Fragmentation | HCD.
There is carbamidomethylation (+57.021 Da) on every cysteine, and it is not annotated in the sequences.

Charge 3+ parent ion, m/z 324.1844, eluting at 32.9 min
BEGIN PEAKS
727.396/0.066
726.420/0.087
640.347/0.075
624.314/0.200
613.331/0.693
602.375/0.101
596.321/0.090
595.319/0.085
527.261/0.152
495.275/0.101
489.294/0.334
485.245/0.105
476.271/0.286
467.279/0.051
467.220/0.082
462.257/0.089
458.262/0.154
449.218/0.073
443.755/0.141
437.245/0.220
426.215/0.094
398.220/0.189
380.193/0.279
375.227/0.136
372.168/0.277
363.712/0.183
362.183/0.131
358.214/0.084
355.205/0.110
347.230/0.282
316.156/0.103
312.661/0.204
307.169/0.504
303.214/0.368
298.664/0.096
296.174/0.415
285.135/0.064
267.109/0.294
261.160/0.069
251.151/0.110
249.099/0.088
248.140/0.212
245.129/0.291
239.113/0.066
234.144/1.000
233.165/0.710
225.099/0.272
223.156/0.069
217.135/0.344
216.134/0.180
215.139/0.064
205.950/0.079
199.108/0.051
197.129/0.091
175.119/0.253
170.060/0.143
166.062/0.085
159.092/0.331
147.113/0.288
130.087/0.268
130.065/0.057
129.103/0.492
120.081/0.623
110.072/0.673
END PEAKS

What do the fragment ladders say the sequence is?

The precursor at m/z 324.1844, charge 3+, has a neutral mass of 969.531 Da.

Reading from the C-terminal end, the y series starts at water plus a proton (19.018):
y1 147.113: +128.095 = K
y2 234.144: +87.031 = S
y3 347.230: +113.086 = L/I
y4 476.271: +129.041 = E
y5 613.331: +137.060 = H
y6 726.420: +113.089 = L/I
From: last y ion; to: whole peptide (MH+); difference: 244.12 = possibly F + P, or L/I + M (order not shown)

b ladder from the N-terminus, baseline proton = 1.007:
b2 245.129: +244.122 = possibly F + P, or L/I + M (order not shown)
b3 358.214: +113.085 = L/I
b4 495.275: +137.061 = H
b5 624.314: +129.039 = E
Gap between the last b ion and the whole peptide (MH+, less water): 328.21 = an open gap

What the steps support is [gap 244.122]LHELSK; they leave the rest open. L is written for L/I.

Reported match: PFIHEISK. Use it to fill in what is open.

244.122 = PF (calculated 244.121)
Its calculated mass is 969.528 Da, and the precursor gives 969.531.

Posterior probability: 0.99
Ion assignments: {"imm(H)": 110.072, "imm(F)": 120.081, "y1-H2O": 129.103, "y1-NH3": 130.087, "y1": 147.113, "y2-H2O": 216.134, "a2": 217.135, "int IH-CO": 223.156, "int FI-CO": 233.165, "y2": 234.144, "int HE-CO": 239.113, "b2": 245.129, "b4++": 248.140, "int HE-H2O": 249.099, "int IH": 251.151, "int FI": 261.160, "int HE": 267.109, "y5++": 307.169, "b5++": 312.661, "y3": 347.230, "b3": 358.214, "int IHE-H2O": 362.183, "y6++": 363.712, "int IHE": 380.193, "int FIH": 398.220, "y7++": 437.245, "y4-H2O": 458.262, "a4": 467.279, "y4": 476.271, "b4": 495.275, "int FIHE": 527.261, "y5-H2O": 595.319, "a5": 596.321, "y5": 613.331, "b5": 624.314, "y6": 726.420}